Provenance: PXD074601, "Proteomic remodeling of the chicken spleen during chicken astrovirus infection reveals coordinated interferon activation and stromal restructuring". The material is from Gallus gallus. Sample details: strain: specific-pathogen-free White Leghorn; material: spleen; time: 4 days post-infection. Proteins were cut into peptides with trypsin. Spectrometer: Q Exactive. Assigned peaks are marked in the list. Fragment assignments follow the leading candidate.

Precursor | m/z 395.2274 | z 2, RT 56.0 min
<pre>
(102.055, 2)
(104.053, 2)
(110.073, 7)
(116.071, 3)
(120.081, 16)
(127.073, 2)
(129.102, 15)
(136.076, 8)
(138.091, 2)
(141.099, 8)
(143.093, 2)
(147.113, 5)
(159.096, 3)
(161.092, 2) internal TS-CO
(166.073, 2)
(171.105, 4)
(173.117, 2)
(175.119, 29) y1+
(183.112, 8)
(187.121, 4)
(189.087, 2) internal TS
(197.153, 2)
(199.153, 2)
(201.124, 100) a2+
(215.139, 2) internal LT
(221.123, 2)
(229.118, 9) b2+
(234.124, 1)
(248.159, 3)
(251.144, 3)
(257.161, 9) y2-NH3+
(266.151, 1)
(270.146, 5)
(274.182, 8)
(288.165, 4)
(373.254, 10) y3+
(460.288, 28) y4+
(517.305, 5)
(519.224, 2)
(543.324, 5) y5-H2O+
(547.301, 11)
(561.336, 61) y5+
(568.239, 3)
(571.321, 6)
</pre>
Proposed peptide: DLTSVVR (prob. 98%)
Modified residues: none; Molecular formula: C33H60N10O12; Calculated mass: 788.4392 Da; Precursor mass error: +1.3 ppm; Bonds covered: 4 of 6; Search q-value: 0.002; Protein match: Spectrin beta chain (SPTBN1, A0A1D5PJY1); Neutral mass: 788.440 Da